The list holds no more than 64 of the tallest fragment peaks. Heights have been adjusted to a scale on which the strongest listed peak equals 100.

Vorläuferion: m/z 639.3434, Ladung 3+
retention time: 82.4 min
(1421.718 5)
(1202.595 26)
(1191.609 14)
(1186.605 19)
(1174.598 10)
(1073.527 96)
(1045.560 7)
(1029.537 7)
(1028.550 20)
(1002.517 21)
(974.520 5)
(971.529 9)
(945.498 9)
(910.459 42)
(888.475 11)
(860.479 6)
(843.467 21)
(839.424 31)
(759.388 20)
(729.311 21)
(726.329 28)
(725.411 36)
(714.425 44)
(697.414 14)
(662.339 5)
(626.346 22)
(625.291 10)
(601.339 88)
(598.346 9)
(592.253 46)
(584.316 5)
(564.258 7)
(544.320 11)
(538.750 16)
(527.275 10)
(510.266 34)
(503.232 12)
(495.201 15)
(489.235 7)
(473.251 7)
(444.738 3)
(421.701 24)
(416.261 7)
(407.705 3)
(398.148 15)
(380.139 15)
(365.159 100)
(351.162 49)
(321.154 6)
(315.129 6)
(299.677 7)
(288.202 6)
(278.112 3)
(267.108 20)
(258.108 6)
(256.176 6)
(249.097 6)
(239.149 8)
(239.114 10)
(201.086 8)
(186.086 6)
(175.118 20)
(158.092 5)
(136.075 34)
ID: VRPC[+71.0371]VVYGGAEIGQQIR - moderate
Measured neutral mass: 1915.008 Da
Ions assigned: {"136.08": "imm(Y)", "158.09": "y1-NH3+", "175.12": "y1+", "186.09": "GGA internal", "239.15": "b2-NH3+", "256.18": "b2+", "258.11": "GAE internal", "278.11": "YGG internal", "288.20": "y2+", "315.13": "GGAE internal", "416.26": "y3+", "444.74": "b7++", "473.25": "b8++", "527.28": "b4+", "544.32": "y4+", "584.32": "y5-NH3+", "598.35": "a5+", "601.34": "y5+", "626.35": "b5+", "697.41": "a6+", "714.43": "y6+", "725.41": "b6+", "843.47": "y7+", "860.48": "a7+", "888.48": "b7+", "945.50": "b8+", "971.53": "y9+", "974.52": "a9+", "1002.52": "b9+", "1028.55": "y10+", "1174.60": "a11+", "1191.61": "y11+", "1202.60": "b11+"}

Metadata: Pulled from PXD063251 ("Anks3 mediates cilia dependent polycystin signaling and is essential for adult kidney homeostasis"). The sample is from Mus musculus. The study asks how Anks3 mediates cilia-dependent polycystin signaling in the kidney. Anks3 was immunoprecipitated from primary kidney cell cultures of an inducible Pkd1 conditional mouse line, with (Pkd1 knockout) or without (wild type) in vitro doxycycline induction, three mice each. The Anks3 interactors and phosphorylation changes were compared by label-free proteomics. Sample conditions: strain: Pkd1 flox/flox; Pax8rtTA; TetOCre; material: primary kidney cell culture; extract: anti-Anks3 immunoprecipitate, 75 kDa gel band. The proteins had been digested by trypsin. Analysis was carried out on Q Exactive Plus.